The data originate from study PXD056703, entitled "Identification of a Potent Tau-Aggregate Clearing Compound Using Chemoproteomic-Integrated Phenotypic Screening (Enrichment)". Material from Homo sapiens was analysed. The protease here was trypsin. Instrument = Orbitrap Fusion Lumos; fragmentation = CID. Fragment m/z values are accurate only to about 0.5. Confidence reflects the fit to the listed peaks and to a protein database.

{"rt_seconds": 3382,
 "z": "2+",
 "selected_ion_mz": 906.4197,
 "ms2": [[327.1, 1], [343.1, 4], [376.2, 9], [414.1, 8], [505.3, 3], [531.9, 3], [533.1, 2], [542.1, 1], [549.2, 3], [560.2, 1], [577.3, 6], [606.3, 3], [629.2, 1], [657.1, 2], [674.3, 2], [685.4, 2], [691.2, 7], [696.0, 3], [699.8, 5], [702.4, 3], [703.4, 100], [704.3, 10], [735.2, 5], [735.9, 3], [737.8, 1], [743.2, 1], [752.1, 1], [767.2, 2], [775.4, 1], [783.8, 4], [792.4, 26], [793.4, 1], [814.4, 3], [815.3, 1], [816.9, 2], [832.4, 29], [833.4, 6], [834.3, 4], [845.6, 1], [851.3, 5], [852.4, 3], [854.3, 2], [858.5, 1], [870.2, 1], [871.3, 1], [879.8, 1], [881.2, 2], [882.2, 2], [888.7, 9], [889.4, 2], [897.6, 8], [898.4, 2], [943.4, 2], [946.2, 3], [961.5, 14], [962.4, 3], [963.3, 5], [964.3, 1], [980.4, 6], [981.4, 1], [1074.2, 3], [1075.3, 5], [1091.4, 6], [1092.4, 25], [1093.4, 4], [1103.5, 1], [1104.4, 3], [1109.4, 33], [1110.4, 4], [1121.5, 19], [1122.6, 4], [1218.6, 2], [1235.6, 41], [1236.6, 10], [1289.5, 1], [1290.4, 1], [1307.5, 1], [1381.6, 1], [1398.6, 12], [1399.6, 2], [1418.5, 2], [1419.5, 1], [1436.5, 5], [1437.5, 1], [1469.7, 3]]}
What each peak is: 376.2 is y1 +K[TMT6plex]; 505.3 is y2 +E; 606.3 is y3 +T; 703.4 is y4 +P; 832.4 is y5 +E; 961.5 is y6 +E; 1121.5 is y7 +C[Carbamidomethyl]; 1235.6 is y8 +N; 1398.6 is y9 +Y; 699.8 is y9^2; 1469.7 is y10 +A; 735.2 is y10^2; 792.4 is y11^2 +N; 343.1 is b3 +DIN; 414.1 is b4 +A; 577.3 is b5 +Y; 691.2 is b6 +N; 851.3 is b7 +C[Carbamidomethyl]; 980.4 is b8 +E; 1109.4 is b9 +E; 1307.5 is b11 +PT; 1436.5 is b12 +E; 814.4 is y5-H2O; 1104.4 is y7-NH3; 1218.6 is y8-NH3; 674.3 is b6-NH3; 963.3 is b8-NH3; 1091.4 is b9-H2O; 1092.4 is b9-NH3; 549.2 is a5; 897.6 is p-H2O^2; 704.3 is y4 iso1; 815.3 is y5-H2O iso1; 852.4 is b7 iso1; 964.3 is b8-NH3 iso1; 981.4 is b8 iso1; 1093.4 is b9-NH3 iso1; 1110.4 is b9 iso1; 1122.6 is y7 iso1; 1236.6 is y8 iso1; 1399.6 is y9 iso1; 1437.5 is b12 iso1
Candidate: DINAYNC[Carbamidomethyl]EEPTEK[TMT6plex]
Match probability: 0.99
PTMs: carbamidomethylation on C7 and a TMT 6/10/11-plex tag on K13 | Precursor mass error: +0.1 ppm | Intensity explained: 83% | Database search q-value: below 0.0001 | Protein: Peroxiredoxin-6 (PRDX6, P30041) | Taxon: Homo sapiens | Observed mass: 1810.825 Da | Stretches of unproven order: D1-I2